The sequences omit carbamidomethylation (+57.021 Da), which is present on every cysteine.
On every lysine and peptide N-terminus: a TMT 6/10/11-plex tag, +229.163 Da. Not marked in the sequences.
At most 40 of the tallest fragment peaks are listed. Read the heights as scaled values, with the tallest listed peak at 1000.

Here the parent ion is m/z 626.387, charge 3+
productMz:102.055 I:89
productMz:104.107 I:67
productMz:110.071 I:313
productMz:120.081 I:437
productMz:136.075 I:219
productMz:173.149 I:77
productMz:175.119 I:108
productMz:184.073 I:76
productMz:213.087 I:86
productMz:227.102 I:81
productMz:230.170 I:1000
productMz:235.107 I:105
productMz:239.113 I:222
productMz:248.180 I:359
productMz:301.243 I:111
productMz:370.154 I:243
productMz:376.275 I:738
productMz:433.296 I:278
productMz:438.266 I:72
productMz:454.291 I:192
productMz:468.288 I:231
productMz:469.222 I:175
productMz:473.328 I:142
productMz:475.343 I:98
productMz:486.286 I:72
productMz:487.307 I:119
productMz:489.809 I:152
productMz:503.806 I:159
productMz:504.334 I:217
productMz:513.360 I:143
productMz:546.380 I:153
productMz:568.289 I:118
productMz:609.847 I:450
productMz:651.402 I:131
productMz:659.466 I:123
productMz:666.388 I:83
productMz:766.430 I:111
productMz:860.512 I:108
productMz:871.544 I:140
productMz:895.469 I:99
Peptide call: YKGQAPDLIGK
Match confidence: 0.99
Mods: only the fixed ones
Explained intensity: 45%
Backbone bonds with an ion: 6 of 10
Protein match: HECT-type E3 ubiquitin transferase (Herc1, E9PZP8)
Position in protein: 3056-3066
Organism: Mus musculus
Precursor neutral mass: 1876.139 Da
Interpreted peaks:
| m/z | ion |
|---|---|
| 376.275 | y1 |
| 433.296 | y2 |
| 546.380 | y3 |
| 659.466 | y4 |
| 871.544 | y6 |
| 468.288 | b4 2+ |
| 503.806 | b5 2+ |
| 609.847 | b7 2+ |
| 666.388 | b8 2+ |
| 136.075 | imm. Y |
| 230.170 | tag ion |

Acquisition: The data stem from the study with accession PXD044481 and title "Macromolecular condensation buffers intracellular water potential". Material from Mus musculus was analysed. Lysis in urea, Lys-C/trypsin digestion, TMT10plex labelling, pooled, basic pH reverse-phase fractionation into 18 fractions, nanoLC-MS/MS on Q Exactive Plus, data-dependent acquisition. Sample details: material: primary lung fibroblasts; tmt channels: control, hypoosmotic, hyperosmotic, low temperature, high temperature (duplicates) mixed in one run. Cleavage enzyme: trypsin. The fragments were produced by HCD.